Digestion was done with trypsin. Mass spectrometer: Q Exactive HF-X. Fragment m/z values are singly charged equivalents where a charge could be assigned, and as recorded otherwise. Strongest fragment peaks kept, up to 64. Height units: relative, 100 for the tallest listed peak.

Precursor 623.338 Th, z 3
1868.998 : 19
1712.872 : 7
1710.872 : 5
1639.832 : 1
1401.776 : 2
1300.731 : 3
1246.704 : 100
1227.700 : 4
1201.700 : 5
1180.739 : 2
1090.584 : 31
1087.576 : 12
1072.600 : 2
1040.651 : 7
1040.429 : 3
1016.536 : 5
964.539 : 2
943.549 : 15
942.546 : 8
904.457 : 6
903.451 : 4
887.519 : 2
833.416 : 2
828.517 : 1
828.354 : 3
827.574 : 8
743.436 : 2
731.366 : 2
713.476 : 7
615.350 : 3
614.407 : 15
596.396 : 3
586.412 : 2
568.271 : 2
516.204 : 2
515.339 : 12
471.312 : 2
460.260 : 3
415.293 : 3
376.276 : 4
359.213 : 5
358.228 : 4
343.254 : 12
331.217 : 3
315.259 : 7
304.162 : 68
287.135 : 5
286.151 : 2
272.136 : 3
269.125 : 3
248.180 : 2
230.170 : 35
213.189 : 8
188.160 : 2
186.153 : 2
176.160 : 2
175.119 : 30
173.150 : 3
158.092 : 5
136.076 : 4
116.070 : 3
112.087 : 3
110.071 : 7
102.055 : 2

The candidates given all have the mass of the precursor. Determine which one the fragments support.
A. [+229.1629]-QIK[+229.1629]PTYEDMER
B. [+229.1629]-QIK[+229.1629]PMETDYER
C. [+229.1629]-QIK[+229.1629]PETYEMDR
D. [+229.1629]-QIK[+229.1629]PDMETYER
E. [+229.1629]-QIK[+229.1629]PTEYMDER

D, that is, [+229.1629]-QIK[+229.1629]PDMETYER.

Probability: 0.99
Fragment annotation: {"y(2)": 304.16, "whole tag": 230.17, "y(1)": 175.12, "b(5)": 1040.65, "y(1)-NH3": 158.09, "y(2)-NH3": 287.14, "imm Y": 136.08, "b(1)": 358.23, "b(7)": 1300.73, "y(6)": 828.35, "imm R-NH3": 112.09, "y(8)": 1040.43, "b(8)": 1401.78, "y(2)-H2O": 286.15, "b(2)": 471.31, "imm E": 102.06, "y(4)": 568.27}